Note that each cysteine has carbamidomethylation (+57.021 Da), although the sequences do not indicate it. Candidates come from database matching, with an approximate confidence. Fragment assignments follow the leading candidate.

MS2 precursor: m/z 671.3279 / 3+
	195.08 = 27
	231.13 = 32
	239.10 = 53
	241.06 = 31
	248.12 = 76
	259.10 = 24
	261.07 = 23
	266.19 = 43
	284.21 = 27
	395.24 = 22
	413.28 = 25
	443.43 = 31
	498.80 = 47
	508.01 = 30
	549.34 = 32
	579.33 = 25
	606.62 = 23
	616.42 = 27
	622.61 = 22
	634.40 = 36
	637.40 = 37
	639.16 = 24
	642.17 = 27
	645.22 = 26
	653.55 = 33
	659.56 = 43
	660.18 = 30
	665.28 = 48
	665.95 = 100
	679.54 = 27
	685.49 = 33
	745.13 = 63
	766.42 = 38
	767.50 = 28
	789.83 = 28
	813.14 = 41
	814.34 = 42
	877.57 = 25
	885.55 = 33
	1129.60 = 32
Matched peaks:
y2+: 284.21
y3+: 413.28
y4+: 549.34
y5+: 685.49
y6+: 814.34
y7+: 885.55
y7++: 443.43
y8++: 508.01
y9+: 1129.60
y11++: 679.54
y12++: 745.13
y13++: 813.14
y14++: 877.57
b2+: 259.10
y3-H2O+: 395.24
b2-H2O+: 241.06
a2+: 231.13
precursor-H2O+++: 665.28
Putative IDs:
* EEEK[Label:13C(6)15N(2)]MEVDEAEK[Label:13C(6)15N(2)]K[Label:13C(6)15N(2)]EEK[Label:13C(6)15N(2)] (confident, 99%)
Theoretical neutral mass: 2010.9609 Da
Mass error: +0.5 ppm
Explained intensity: 42%
Species: Homo sapiens
Order not shown by the fragments: E6-V7, E15-K16

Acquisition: Sampled organism(s): Homo sapiens. Measurements were performed with Orbitrap Fusion as the instrument. Fragment tolerance: 0.5 m/z.